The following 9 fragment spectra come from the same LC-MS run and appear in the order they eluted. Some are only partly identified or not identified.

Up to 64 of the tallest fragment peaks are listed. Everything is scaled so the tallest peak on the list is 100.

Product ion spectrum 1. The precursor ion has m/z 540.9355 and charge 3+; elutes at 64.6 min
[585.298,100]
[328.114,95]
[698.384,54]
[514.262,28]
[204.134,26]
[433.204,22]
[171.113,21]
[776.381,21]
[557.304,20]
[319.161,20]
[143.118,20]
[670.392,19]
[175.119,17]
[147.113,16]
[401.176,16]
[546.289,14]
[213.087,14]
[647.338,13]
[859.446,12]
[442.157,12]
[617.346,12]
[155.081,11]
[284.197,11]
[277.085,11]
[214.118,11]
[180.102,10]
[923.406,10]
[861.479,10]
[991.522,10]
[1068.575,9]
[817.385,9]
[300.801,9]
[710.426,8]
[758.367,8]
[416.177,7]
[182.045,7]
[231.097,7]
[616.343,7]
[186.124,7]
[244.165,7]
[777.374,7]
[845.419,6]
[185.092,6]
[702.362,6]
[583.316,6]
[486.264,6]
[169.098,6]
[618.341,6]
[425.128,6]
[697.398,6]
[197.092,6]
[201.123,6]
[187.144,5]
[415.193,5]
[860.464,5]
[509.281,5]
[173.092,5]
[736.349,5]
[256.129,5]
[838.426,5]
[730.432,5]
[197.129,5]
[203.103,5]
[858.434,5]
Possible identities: {"RDEIAIM[Oxidation]ETINN[Deamidated]GK": "99%"}
Matched peaks:
147.113 → y1
204.134 → y2
319.161 → y3
433.204 → y4
546.289 → y5
647.338 → y6
776.381 → y7
923.406 → y8
401.176 → b3
514.262 → b4
585.298 → b5
698.384 → b6
845.419 → b7
186.124 → y2-H2O
415.193 → y4-H2O
416.177 → y4-NH3
758.367 → y7-H2O
486.264 → a4
557.304 → a5
670.392 → a6
203.103 → internal ET-CO
213.087 → internal ET-H2O
231.097 → internal ET
277.085 → internal M[Oxidation]E

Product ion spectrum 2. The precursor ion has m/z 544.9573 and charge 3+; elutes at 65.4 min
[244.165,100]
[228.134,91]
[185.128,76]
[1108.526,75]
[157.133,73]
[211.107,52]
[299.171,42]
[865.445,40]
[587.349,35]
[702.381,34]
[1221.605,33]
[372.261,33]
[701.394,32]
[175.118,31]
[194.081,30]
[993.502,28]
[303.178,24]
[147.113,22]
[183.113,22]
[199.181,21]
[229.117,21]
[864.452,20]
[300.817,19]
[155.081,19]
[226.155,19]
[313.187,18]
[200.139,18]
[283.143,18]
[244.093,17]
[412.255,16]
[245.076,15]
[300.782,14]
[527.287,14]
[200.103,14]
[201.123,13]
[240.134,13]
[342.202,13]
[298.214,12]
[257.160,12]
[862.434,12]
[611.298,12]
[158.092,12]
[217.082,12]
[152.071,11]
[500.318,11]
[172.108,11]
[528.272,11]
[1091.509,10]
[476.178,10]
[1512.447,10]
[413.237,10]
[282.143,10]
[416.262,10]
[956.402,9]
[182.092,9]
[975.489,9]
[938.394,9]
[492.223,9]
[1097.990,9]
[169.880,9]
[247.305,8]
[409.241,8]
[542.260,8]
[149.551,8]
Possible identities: {"VQALLDQYN[Deamidated]SQKPK": "55%", "VQALLDQ[Deamidated]YNSQKPK": "40%"}
Matched peaks, taking the likeliest candidate:
147.113 → y1
244.165 → y2
372.261 → y3
500.318 → y4
587.349 → y5
702.381 → y6
865.445 → y7
993.502 → y8
1108.526 → y9
1221.605 → y10
228.134 → b2
299.171 → b3
412.255 → b4
226.155 → y2-H2O
975.489 → y8-H2O
1091.509 → y9-NH3
211.107 → b2-NH3
282.143 → b3-NH3
200.139 → a2
157.133 → internal AL-CO
172.108 → internal QA-CO
185.128 → internal AL
200.103 → internal QA
201.123 → internal LD-CO
229.117 → internal LD
244.093 → internal DQ
257.160 → internal QK
298.214 → internal ALL
313.187 → internal QAL
342.202 → internal LLD
413.237 → internal ALLD

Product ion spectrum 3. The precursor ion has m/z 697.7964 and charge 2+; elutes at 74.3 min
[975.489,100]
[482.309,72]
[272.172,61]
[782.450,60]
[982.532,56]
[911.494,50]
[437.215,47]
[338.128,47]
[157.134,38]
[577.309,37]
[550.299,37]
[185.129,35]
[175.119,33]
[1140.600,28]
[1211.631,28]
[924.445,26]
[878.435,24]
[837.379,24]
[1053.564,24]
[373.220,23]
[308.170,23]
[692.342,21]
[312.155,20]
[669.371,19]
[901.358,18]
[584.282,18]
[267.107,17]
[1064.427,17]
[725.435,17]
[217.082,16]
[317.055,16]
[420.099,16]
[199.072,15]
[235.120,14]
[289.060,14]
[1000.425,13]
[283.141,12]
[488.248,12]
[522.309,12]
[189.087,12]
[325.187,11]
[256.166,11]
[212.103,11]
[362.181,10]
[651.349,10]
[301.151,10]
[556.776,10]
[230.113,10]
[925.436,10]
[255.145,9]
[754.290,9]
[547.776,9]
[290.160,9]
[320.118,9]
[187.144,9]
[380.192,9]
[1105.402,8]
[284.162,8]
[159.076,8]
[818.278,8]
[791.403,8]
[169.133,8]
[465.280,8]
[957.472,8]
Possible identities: {"MC[Trioxidation]HPSVDGFTPR": "90%"}
Matched peaks:
175.119 → y1
272.172 → y2
373.220 → y3
577.309 → y5
692.342 → y6
791.403 → y7
878.435 → y8
975.489 → y9
488.248 → y9++
556.776 → y10++
420.099 → b3
818.278 → b7
255.145 → y2-NH3
957.472 → y9-H2O
547.776 → y10-H2O++
1105.402 → b10-H2O
284.162 → internal PSV

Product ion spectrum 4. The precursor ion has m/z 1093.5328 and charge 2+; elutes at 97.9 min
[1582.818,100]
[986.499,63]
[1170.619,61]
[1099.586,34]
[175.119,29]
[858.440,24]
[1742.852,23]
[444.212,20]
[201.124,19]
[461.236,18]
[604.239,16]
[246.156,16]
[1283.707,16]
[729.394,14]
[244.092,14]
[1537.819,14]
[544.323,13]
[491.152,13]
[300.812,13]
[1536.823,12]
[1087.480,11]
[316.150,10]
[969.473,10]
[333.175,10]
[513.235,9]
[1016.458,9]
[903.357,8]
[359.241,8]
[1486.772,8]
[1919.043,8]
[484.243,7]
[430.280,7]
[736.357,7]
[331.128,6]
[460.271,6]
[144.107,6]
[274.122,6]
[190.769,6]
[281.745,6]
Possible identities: {"ISDQC[Carbamidomethyl]PS[Formyl]SLAIQENANALAR": "45%", "ISDQC[Carbamidomethyl]PSS[Formyl]LAIQENANALAR": "45%"}
Matched peaks, taking the likeliest candidate:
175.119 → y1
246.156 → y2
359.241 → y3
430.280 → y4
544.323 → y5
729.394 → y7
858.440 → y8
986.499 → y9
1099.586 → y10
1170.619 → y11
1283.707 → y12
1582.818 → y15
1742.852 → y16
201.124 → b2
316.150 → b3
444.212 → b4
604.239 → b5
903.357 → b8
1087.480 → b10
969.473 → y9-NH3
244.092 → internal DQ
484.243 → internal PS[Formyl]SLA
491.152 → internal SDQC[Carbamidomethyl]

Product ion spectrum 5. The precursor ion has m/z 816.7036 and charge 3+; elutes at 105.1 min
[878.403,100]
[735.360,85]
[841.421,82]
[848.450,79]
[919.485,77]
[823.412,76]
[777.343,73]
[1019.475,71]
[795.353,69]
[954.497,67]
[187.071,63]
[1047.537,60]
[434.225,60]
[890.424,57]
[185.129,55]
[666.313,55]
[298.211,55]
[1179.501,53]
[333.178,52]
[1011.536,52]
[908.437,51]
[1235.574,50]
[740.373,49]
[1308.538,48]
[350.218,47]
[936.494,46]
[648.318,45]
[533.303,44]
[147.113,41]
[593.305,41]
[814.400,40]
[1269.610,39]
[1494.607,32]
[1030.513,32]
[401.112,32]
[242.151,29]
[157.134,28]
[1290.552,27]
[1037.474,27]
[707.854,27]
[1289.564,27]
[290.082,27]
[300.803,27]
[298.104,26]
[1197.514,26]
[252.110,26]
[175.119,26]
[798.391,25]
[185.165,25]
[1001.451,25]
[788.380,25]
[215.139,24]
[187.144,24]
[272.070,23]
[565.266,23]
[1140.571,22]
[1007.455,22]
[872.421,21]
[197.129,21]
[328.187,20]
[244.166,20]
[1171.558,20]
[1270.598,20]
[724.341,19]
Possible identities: no peptide assigned

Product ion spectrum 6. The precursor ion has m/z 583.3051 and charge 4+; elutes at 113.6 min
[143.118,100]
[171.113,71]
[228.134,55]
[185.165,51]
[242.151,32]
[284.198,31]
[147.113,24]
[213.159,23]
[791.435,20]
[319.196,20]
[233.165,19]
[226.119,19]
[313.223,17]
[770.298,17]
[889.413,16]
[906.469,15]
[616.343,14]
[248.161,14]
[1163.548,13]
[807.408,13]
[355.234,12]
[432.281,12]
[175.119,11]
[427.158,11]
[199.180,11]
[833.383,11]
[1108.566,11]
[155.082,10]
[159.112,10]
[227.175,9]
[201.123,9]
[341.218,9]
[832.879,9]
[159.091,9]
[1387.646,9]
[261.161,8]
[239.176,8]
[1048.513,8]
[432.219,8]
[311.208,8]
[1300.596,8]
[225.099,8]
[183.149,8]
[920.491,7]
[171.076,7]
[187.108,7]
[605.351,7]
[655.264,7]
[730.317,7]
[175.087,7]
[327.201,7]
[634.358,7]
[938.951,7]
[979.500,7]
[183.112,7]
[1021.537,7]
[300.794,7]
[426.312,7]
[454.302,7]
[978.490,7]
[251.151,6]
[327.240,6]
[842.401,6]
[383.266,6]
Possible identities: {"VAGLLVLNYSHDYNHW[Oxidation]LATK": "75%"}
Matched peaks:
147.113 → y1
248.161 → y2
319.196 → y3
432.281 → y4
634.358 → y5
1048.513 → y8
1163.548 → y9
1300.596 → y10
1387.646 → y11
832.879 → y13++
889.413 → y14++
938.951 → y15++
171.113 → b2
228.134 → b3
341.218 → b4
454.302 → b5
616.343 → y5-H2O
143.118 → a2
313.223 → a4
185.165 → internal LV-CO
199.180 → internal LL-CO
213.159 → internal LV
225.099 → internal SH
227.175 → internal LL
242.151 → internal AGL
284.198 → internal GLL
327.201 → internal VLN
355.234 → internal AGLL
383.266 → internal GLLV
159.091 → immonium W
833.383 → y13++ M+1

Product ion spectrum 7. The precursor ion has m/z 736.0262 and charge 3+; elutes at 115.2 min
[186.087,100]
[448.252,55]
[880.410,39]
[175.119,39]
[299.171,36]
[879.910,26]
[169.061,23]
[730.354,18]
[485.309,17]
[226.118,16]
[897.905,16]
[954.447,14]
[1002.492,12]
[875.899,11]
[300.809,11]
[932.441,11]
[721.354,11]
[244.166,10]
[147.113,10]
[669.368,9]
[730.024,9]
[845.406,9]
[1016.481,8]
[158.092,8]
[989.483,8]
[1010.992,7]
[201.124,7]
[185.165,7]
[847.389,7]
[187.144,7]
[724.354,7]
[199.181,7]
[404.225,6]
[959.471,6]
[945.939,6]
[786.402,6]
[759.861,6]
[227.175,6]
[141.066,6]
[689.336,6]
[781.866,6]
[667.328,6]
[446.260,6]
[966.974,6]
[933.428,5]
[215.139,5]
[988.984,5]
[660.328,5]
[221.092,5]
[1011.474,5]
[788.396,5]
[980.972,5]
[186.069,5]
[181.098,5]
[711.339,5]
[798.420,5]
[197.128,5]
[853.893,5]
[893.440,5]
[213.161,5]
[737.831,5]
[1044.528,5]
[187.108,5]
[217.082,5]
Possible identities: unidentified

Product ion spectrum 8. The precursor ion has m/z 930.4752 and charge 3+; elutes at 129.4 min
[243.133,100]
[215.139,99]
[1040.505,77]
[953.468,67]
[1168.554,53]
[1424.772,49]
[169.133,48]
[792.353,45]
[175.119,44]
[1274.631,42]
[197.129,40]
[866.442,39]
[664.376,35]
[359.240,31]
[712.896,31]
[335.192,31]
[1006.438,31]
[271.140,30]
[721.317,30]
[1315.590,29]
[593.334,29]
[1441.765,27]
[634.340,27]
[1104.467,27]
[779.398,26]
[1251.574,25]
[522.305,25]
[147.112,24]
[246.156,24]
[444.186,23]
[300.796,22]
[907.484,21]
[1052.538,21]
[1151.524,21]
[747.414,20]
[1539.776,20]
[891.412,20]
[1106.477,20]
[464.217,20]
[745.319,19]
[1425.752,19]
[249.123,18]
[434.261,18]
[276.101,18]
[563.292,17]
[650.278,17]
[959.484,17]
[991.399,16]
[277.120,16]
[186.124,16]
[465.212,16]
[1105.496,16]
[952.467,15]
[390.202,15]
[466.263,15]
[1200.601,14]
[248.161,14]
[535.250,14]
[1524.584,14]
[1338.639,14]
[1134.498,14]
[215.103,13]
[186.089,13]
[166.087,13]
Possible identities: {"IEFE[Dehydrated]GQSVDFVDPNKQNLIAEVSTK": "55%", "IEFEGQS[Dehydrated]VDFVDPNKQNLIAEVSTK": "15%", "IEFEGQSVD[Dehydrated]FVDPNKQNLIAEVSTK": "10%", "IEFEGQSVDFVD[Dehydrated]PNKQNLIAEVSTK": "5%"}
Matched peaks, taking the likeliest candidate:
147.112 → y1
248.161 → y2
335.192 → y3
434.261 → y4
634.340 → y6
747.414 → y7
959.484 → y17++
1052.538 → y19++
1200.601 → y22++
1338.639 → y24++
243.133 → b2
390.202 → b3
1134.498 → b10
664.376 → y12-NH3++
1424.772 → y13-NH3
712.896 → y13-NH3++
1539.776 → y14-NH3
215.139 → a2
444.186 → internal FE[Dehydrated]GQ

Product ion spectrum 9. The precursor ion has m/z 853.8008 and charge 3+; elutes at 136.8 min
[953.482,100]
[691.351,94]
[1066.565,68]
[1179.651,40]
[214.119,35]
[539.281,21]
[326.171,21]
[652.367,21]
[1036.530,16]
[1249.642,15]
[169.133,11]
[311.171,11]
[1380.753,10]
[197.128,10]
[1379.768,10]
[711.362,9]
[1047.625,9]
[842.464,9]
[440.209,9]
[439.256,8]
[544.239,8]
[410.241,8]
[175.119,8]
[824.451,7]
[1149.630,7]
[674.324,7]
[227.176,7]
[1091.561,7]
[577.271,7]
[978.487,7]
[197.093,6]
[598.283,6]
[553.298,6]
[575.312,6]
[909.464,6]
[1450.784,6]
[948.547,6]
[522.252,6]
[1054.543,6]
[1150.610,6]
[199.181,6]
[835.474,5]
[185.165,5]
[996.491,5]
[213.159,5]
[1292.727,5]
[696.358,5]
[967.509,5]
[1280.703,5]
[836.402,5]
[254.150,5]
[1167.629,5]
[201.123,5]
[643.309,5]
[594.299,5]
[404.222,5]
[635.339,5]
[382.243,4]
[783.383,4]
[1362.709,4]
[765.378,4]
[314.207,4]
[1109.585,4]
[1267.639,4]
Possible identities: {"VNPVEIGAESLASLLIVYPW[Trp->Kynurenin]TQR": "90%"}
Matched peaks:
175.119 → y1
404.222 → y3
594.299 → y4
691.351 → y5
953.482 → y7
1066.565 → y8
1179.651 → y9
1292.727 → y10
1379.768 → y11
214.119 → b2
311.171 → b3
410.241 → b4
539.281 → b5
652.367 → b6
909.464 → b9
996.491 → b10
1109.585 → b11
1267.639 → b13
577.271 → y4-NH3
674.324 → y5-NH3
836.402 → y6-H2O
197.093 → b2-NH3
522.252 → b5-NH3
635.339 → b6-NH3
978.487 → b10-H2O
1091.561 → b11-H2O
1249.642 → b13-H2O
1362.709 → b14-H2O
382.243 → a4
169.133 → internal PV-CO
185.165 → internal IV-CO
197.128 → internal PV
199.181 → internal LL-CO
201.123 → internal SL
213.159 → internal IV
227.176 → internal LL
314.207 → internal SLL
326.171 → internal PVE
439.256 → internal PVEI

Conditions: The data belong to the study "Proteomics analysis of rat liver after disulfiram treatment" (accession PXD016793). The sample under study is from Rattus norvegicus. Liver homogenized in sodium deoxycholate buffer, reduced/alkylated (TCEP, chloroacetamide), trypsin digested, SDB-RPS StageTip cleanup; nanoLC C18 120 min gradient, Q Exactive HF-X DDA top20 HCD positive mode; MaxQuant LFQ. Recorded for this sample: strain: Sprague-Dawley; material: liver; treatment: disulfiram; dose: 100 mg/kg body weight; medium: standard diet; time: 12 weeks. Protease used: trypsin. MS2 fragmentation method: HCD.